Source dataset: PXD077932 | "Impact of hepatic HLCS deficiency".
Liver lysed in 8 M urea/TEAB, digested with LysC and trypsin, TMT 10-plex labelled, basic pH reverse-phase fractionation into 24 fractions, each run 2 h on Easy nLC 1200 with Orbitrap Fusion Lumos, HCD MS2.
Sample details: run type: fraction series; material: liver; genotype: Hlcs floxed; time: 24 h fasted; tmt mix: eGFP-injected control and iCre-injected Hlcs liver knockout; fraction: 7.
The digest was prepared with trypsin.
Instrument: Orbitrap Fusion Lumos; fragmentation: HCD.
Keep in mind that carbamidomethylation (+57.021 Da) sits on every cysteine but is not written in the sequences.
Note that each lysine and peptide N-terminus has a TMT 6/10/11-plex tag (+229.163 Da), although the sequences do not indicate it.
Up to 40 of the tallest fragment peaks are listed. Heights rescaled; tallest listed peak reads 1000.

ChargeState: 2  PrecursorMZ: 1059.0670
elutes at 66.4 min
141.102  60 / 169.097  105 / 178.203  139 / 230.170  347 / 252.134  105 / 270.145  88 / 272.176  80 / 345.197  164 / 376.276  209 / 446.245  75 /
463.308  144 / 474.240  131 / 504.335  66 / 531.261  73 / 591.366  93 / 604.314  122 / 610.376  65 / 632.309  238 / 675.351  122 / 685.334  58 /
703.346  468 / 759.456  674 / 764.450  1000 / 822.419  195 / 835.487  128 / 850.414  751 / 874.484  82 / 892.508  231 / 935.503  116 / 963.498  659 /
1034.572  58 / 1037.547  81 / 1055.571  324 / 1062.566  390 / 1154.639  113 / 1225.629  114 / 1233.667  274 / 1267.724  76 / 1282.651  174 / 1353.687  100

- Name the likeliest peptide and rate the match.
  DEGTAFLVYGAPGFSK
Confidence: 0.99

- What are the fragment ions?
  * 376.28 = y1
* 463.31 = y2
* 610.38 = y3
* 764.45 = y5
* 835.49 = y6
* 892.51 = y7
* 1055.57 = y8
* 1154.64 = y9
* 1267.72 = y10
* 345.20 = b1
* 474.24 = b2
* 531.26 = b3
* 632.31 = b4
* 703.35 = b5
* 850.41 = b6
* 963.50 = b7
* 1062.57 = b8
* 1225.63 = b9
* 1282.65 = b10
* 1353.69 = b11
* 685.33 = b5-H2O
* 446.25 = a2
* 604.31 = a4
* 675.35 = a5
* 822.42 = a6
* 935.50 = a7
* 1034.57 = a8
* 141.10 = internal AP-CO
* 169.10 = internal AP
* 230.17 = whole tag

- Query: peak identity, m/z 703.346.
  At m/z 703.346: b5, corresponding to the first 5 residues (DEGTA), charge 1+.

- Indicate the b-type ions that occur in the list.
  b1, b2, b3, b4, b5, b6, b7, b8, b9, b10 and b11.